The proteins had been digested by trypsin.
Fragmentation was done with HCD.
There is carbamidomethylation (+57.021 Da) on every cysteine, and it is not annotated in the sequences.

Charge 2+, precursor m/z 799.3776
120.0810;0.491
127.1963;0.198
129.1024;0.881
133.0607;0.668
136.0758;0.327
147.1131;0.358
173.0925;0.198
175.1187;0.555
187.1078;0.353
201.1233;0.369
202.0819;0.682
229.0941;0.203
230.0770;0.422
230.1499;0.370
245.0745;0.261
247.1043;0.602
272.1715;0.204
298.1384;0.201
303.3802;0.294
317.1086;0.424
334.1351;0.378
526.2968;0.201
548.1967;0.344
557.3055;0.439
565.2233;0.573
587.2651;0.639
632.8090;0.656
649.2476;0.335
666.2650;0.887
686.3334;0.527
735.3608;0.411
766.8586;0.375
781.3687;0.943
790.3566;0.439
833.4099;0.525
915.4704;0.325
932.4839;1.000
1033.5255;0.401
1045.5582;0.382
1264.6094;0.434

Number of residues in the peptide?
Peptide length = 15 residues.

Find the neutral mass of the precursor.
1596.741 Da = 2 × (m/z − 1.00728).

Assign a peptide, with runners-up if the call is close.
TKNNVEFVTSGSSNN
Conf.: 98%

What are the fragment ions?
b8+ = 932.48, y7+ = 666.27, int. SN = 202.08, y1+ = 133.06, b12++ = 632.81, y2+ = 247.10, y6+ = 565.22, b6+ = 686.33, b7+ = 833.41, imm(F) = 120.08, parent-H2O++ = 790.36, b5+ = 557.31, b12+ = 1264.61, y3-NH3+ = 317.11, y2-NH3+ = 230.08, b9+ = 1033.53, y3+ = 334.14, b2+ = 230.15, int. VT = 201.12, y6-NH3+ = 548.20, y7-NH3+ = 649.25, b8-NH3+ = 915.47, y2-H2O+ = 229.09

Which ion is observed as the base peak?
For m/z 932.4839, the assignment is b8+: the first 8 residues (TKNNVEFV), charge 1+.

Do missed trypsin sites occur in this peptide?
Cleavage did not occur after K2; the total is 1.